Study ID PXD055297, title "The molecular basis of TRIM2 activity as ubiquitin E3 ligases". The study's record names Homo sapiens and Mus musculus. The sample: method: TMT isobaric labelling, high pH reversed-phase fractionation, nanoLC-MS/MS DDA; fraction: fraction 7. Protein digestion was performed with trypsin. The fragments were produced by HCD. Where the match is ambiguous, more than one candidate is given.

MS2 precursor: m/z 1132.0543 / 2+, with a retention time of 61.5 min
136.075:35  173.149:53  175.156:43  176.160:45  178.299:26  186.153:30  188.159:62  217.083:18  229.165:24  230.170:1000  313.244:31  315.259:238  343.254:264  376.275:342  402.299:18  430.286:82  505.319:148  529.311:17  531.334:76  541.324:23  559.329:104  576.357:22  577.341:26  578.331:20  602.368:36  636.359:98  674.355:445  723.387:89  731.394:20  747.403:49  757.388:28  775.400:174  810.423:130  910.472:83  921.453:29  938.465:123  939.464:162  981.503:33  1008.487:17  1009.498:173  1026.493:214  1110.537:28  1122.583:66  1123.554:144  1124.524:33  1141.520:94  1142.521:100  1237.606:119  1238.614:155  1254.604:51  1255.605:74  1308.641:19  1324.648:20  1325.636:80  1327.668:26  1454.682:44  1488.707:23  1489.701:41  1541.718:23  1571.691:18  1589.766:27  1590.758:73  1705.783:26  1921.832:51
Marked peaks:
136.08  immonium Y
217.08  int SE
230.17  whole tag
315.26  a1
343.25  b1
376.28  y1
430.29  b2
505.32  y2
531.33  a3
541.32  b3-H2O
559.33  b3
636.36  y3
674.36  b4
723.39  y4
747.40  a5
757.39  b5-H2O
775.40  b5
810.42  y5
910.47  a6
921.45  y6-H2O
938.47  b6
939.46  y6
981.50  a7
1008.49  y7-H2O
1009.50  b7
1026.49  y7
1122.58  b8
1123.55  precursor-NH3^2+
1141.52  y8
1142.52  y8 iso1
1237.61  b9
1238.61  b9 iso1
1254.60  y9
1255.61  y9 iso1
1324.65  b10
1325.64  y10
1488.71  y11
1489.70  y11 iso1
1589.77  y12
Ranked matches:
#1 (tmt)-ISEDTYALDSESSMEK(tmt) - 0.99
Mods: a TMT 6/10/11-plex tag on the N-terminus and a TMT 6/10/11-plex tag on K16
Calculated mass: 2262.0979 Da
Precursor error: -1.7 ppm
Matched intensity: 86%
Backbone bonds with an ion: 15 of 15
Source protein: Pescadillo homolog (Pes1, Q9EQ61)
Species: Mus musculus
Neutral mass: 2262.094 Da
Stretches of unproven order: none